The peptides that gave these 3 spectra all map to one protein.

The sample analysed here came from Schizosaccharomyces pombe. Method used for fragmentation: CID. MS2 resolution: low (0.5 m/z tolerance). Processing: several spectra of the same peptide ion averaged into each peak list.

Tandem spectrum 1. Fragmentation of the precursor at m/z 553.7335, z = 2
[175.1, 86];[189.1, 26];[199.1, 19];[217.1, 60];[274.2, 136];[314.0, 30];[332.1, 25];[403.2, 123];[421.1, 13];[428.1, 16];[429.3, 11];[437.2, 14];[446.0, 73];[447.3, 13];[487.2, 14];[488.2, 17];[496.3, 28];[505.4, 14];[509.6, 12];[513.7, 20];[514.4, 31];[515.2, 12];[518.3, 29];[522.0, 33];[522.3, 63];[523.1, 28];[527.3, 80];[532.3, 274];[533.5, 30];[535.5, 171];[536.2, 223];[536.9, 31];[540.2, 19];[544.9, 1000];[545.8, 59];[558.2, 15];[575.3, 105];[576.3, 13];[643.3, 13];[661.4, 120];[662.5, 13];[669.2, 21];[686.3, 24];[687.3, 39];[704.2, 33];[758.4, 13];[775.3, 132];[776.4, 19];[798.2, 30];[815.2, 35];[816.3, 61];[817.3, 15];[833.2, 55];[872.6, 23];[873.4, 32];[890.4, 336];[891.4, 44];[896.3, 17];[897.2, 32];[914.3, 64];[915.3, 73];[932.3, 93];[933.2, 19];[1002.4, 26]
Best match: DTDNEEEVR
Reliability: confident, 99%
Peaks accounted for:
175.1: y1
189.1: a2
217.1: b2
274.2: y2
314.0: b3-H2O
332.1: b3
403.2: y3
496.3: y8²⁺
514.4: y4-H2O
532.3: y4
544.9: p-H2O²⁺
575.3: b5
576.3: b5 13C
661.4: y5
662.5: y5 13C
686.3: b6-H2O
687.3: b6-NH3
704.2: b6
775.3: y6
776.4: y6 13C
815.2: b7-H2O
816.3: b7-NH3
817.3: b7-NH3 13C
833.2: b7
873.4: y7-NH3
890.4: y7
891.4: y7 13C
914.3: b8-H2O
915.3: b8-NH3
932.3: b8
933.2: b8 13C

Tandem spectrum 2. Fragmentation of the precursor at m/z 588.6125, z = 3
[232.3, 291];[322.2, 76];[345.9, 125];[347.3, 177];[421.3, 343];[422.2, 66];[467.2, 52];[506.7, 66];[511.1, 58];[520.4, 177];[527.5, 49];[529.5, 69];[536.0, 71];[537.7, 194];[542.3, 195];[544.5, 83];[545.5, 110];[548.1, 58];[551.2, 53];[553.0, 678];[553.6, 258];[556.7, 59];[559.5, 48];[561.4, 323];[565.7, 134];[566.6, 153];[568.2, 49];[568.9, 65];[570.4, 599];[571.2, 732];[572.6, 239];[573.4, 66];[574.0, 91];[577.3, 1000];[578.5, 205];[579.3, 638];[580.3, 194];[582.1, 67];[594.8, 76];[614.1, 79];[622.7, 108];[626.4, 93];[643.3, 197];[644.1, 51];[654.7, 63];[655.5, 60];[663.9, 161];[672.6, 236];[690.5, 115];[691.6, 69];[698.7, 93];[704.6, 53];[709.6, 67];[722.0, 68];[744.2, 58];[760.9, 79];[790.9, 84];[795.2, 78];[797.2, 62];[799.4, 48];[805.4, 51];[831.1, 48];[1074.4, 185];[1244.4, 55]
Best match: DQDGNITSNELGVVM(+15.99)R
Reliability: confident, 99%
Peaks accounted for:
322.2: y2
345.9: y6²⁺
421.3: y3
422.2: y3 13C
467.2: y8²⁺
511.1: y9²⁺
520.4: y4
537.7: b10²⁺
561.4: y10²⁺
577.3: y5
622.7: b12²⁺
626.4: b6-NH3
643.3: b6
672.6: b13²⁺
690.5: y6
722.0: b14²⁺
744.2: b7
760.9: y14²⁺
1074.4: b10
1244.4: b12

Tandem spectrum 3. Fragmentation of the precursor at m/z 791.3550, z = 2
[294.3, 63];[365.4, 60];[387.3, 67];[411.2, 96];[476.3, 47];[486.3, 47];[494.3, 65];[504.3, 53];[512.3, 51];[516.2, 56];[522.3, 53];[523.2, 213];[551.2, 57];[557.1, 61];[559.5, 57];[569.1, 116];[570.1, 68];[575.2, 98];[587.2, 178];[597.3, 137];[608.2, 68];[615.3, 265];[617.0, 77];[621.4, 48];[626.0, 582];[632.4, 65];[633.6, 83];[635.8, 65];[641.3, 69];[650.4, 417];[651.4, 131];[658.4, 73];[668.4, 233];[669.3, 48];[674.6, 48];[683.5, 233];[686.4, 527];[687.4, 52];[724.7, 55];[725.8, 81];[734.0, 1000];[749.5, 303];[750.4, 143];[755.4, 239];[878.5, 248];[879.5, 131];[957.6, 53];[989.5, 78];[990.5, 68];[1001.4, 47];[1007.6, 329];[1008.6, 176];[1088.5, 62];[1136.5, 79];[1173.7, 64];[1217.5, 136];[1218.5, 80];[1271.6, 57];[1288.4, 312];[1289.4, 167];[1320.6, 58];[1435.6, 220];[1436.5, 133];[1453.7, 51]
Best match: DTDNEEEVREAFK
Reliability: confident, 99%
Peaks accounted for:
294.3: y2
476.3: y4-H2O
494.3: y4
504.3: y8²⁺
557.1: b5-H2O
569.1: y9²⁺
575.2: b5
626.0: y10²⁺
632.4: y5-H2O
650.4: y5
651.4: y5 13C
683.5: y11²⁺
734.0: y12²⁺
749.5: y6
750.4: y6 13C
878.5: y7
879.5: y7 13C
989.5: y8-H2O
1007.6: y8
1008.6: y8 13C
1088.5: b9
1136.5: y9
1217.5: b10
1218.5: b10 13C
1271.6: b11-NH3
1288.4: b11
1289.4: b11 13C
1435.6: b12
1436.5: b12 13C

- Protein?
  Calmodulin (cam1, P05933).

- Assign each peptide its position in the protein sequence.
  DQDGNITSNELGVVMR (24-39), DTDNEEEVR (80-88), DTDNEEEVREAFK (80-92).

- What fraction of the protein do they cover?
  Of the 150 residues in the protein, the peptides cover 29, or 19%.